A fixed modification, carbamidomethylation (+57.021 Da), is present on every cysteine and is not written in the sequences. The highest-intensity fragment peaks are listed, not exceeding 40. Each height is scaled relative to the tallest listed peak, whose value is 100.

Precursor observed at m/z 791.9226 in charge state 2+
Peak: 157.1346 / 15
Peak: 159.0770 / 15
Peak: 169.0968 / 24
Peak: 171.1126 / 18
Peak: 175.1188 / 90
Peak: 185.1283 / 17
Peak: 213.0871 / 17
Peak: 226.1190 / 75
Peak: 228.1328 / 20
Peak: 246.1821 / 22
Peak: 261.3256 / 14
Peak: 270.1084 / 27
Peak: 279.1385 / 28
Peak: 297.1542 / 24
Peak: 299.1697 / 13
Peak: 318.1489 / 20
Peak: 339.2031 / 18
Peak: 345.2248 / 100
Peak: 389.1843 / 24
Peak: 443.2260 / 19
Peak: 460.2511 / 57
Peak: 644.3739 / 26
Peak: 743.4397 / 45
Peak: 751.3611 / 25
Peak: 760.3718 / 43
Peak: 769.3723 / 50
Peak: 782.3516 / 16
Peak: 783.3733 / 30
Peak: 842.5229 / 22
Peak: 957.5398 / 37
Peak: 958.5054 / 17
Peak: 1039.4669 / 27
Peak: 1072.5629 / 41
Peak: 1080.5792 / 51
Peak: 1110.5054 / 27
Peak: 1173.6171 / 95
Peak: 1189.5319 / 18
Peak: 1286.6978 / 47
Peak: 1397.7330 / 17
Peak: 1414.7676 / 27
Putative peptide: APQLTDDVVAIN[Deamidated]GLR (0.99)
Mods: deamidation on N12
Molecular formula: C68H115N19O24
Share of listed intensity explained: 62%
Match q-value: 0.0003
From protein: Phosphate regulon transcriptional regulatory protein PhoB (phoB, Q1LLB7)
Organism: Cupriavidus metallidurans
Residues the ladder does not order: A1-P2, A10-I11, G13-L14
Explained peaks:
y3 345.2248
y11 1173.6171
y1 175.1188
internal PQ 226.1190
y4 460.2511
y12 1286.6978
y7 743.4397
y10 1072.5629
y9 957.5398
y13 1414.7676
y6 644.3739
b2 169.0968
b3 297.1542
y8 842.5229
y4-NH3 443.2260
internal PQL 339.2031
internal VA 171.1126
y13-NH3 1397.7330
internal AI 185.1283
internal AI-CO 157.1346

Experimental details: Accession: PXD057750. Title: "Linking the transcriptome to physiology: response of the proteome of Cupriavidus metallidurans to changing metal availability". Sample from Cupriavidus metallidurans CH34. Conditions of this sample: medium: Tris-buffered mineral salt medium with sodium gluconate. Proteolysis was carried out with trypsin. The mass spectrometer used was Orbitrap Exploris 480, with HCD as the fragmentation method.